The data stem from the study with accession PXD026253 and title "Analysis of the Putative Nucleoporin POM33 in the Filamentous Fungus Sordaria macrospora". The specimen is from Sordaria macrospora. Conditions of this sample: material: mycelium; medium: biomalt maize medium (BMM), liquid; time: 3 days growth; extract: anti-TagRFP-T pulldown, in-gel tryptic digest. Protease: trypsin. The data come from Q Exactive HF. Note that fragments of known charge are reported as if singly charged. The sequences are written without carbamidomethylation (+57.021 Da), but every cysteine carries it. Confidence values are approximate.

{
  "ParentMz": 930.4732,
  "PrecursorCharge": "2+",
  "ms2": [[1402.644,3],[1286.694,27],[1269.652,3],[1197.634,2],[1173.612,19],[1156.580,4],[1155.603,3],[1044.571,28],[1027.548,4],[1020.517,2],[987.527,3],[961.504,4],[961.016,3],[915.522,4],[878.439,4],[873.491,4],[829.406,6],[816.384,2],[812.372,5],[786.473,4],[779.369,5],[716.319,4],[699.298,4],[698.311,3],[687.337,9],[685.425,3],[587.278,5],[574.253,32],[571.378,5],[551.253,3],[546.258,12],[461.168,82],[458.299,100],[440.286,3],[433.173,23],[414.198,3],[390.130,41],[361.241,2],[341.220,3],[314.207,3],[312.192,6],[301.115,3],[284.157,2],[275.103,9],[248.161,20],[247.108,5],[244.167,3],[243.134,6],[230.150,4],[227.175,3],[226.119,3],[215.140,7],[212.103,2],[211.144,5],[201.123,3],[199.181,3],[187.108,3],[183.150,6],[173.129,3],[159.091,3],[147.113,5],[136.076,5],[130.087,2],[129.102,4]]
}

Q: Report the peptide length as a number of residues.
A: Length: 17 residues.

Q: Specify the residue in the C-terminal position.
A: Lysine (K)

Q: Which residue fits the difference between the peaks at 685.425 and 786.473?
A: The residue mass of threonine (T) is 101.048, which matches the gap of 101.048.

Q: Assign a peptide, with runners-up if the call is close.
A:
1. [Gln->pyro-Glu]-QYDAILEGNSTNIPITK (99%)

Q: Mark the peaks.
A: y1-H2O at 129.102, y1-NH3 at 130.087, immonium Y at 136.076, y1 at 147.113, internal IP-CO at 183.150, internal IL-CO at 199.181, internal IP at 211.144, internal IT at 215.140, internal IL at 227.175, y2-H2O at 230.150, internal LE at 243.134, a2 at 247.108, y2 at 248.161, b2 at 275.103, internal EGN at 301.115, internal PIT at 312.192, y3 at 361.241, b3 at 390.130, internal LEGN at 414.198, a4 at 433.173, y4-H2O at 440.286, y4 at 458.299, b4 at 461.168, a5 at 546.258, y5 at 571.378, b5 at 574.253, y6 at 685.425, b6 at 687.337, y7 at 786.473, b7 at 816.384, y10-NH3 at 1027.548, y10 at 1044.571, y11-H2O at 1155.603, y11-NH3 at 1156.580, y11 at 1173.612, y12 at 1286.694, b13 at 1402.644

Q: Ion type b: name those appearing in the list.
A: b2, b3, b4, b5, b6, b7 and b13.

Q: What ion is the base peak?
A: m/z: 458.299 | Ion: y4 | Description: the last 4 residues (PITK), charge 1+

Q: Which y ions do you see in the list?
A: y1, y2, y3, y4, y5, y6, y7, y10, y11 and y12.

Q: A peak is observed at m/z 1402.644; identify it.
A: The peak at m/z 1402.644 belongs to b13, i.e. the first 13 residues (QYDAILEGNSTNI), charge 1+.